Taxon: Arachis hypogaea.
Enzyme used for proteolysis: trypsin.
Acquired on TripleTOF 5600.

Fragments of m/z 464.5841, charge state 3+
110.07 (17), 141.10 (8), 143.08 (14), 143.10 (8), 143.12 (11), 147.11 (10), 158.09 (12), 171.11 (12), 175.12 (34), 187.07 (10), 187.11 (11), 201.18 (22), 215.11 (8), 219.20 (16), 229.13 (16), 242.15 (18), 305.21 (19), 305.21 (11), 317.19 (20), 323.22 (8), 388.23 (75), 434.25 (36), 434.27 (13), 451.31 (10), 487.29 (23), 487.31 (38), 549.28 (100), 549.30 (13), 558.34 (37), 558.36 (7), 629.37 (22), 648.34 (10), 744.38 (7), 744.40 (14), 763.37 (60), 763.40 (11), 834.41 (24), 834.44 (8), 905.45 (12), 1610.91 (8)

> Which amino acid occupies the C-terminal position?
R, arginine.

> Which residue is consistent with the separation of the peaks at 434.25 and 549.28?
Here the gap is 115.03, a match for aspartate (D) with its residue mass of 115.03.

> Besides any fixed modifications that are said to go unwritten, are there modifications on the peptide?
Yes. On the peptide: an iTRAQ 8-plex tag on the N-terminus.

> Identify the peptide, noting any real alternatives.
(itraq8)-EDVDAAVAAAR (99%)

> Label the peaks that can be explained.
y1 175.12 | y3 317.19 | y4 388.23 | y5 487.31 | y6 558.34 | y7 629.37 | y8 744.40 | b1 434.25 | b2 549.28 | b4 763.37 | b5 834.41 | b6 905.45 | y1-NH3 158.09 | y2-NH3 229.13 | internal AA 143.08 | internal AV 171.11 | internal DA 187.07 | internal AAV 242.15 | whole tag 305.21

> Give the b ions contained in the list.
b1, b2, b4, b5 and b6.

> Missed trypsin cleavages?
None present.

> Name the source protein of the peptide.
aminobutyraldehyde dehydrogenase (Ahy_B01g057143, A0A445B0H8), residues 45 to 55; number of other genes with the same peptide: 1.

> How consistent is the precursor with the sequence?
The mass error is -3.9 ppm, as the calculated m/z is 464.5859.